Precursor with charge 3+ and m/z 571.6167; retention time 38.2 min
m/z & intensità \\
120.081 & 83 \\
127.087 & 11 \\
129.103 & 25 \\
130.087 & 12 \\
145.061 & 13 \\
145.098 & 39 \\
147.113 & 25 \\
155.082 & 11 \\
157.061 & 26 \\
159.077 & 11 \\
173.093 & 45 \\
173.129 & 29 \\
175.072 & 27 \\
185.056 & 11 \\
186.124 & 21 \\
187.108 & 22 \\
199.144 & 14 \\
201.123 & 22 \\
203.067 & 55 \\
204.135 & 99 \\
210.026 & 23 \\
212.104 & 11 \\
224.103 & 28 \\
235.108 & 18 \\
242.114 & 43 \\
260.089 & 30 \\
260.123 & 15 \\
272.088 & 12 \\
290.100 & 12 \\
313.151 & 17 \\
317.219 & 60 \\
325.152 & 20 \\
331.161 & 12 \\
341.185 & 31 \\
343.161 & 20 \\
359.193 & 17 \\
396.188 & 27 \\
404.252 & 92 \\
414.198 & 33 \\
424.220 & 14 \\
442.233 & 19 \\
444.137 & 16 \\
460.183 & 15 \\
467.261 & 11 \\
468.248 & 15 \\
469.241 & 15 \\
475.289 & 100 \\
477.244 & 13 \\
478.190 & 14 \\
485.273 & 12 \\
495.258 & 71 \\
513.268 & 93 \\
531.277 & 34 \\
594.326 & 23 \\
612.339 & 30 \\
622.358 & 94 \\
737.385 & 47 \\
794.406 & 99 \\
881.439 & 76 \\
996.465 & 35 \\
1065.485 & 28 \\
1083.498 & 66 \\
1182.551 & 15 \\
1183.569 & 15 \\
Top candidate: ATGTTVVSDSGDFASIGK (prob. 0.99)
PTMs: none
Chemical formula: C72H117N19O29
Calculated monoisotopic mass: 1711.8265 Da
Error: +1.1 ppm
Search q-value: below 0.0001
Precursor neutral mass: 1711.828 Da
Order not fixed by the main ion series: A1-T2, G3-T4, T5-V6
Matched peaks: y1 = 147.113, y2 = 204.135, y3 = 317.219, y4 = 404.252, y5 = 475.289, y6 = 622.358, y7 = 737.385, y8 = 794.406, y9 = 881.439, y10 = 996.465, y11 = 1083.498, b2 = 173.093, b4 = 331.161, b6 = 531.277, y1-H2O = 129.103, y1-NH3 = 130.087, y2-H2O = 186.124, y2-NH3 = 187.108, y11-H2O = 1065.485, b2-H2O = 155.082, b3-H2O = 212.104, b4-H2O = 313.151, b5-H2O = 414.198, b6-H2O = 513.268, b7-H2O = 612.339, a2 = 145.098, int. SG = 145.061, int. TG = 159.077, int. TV-CO = 173.129, int. SD-CO = 175.072, int. SD-H2O = 185.056, int. VV = 199.144, int. TV = 201.123, int. SD = 203.067, int. TGT-H2O = 242.114, int. DSG = 260.089, int. TGT = 260.123, int. SDS-H2O = 272.088, int. SDS = 290.100, int. GTTV = 359.193, immonium F = 120.081

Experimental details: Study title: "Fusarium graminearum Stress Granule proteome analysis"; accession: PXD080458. Material from Fusarium graminearum was analysed. Conditions of this sample: extract: stress granule-enriched fraction. The peptides come from proteins digested with trypsin. Mass spectrometer used: Q Exactive.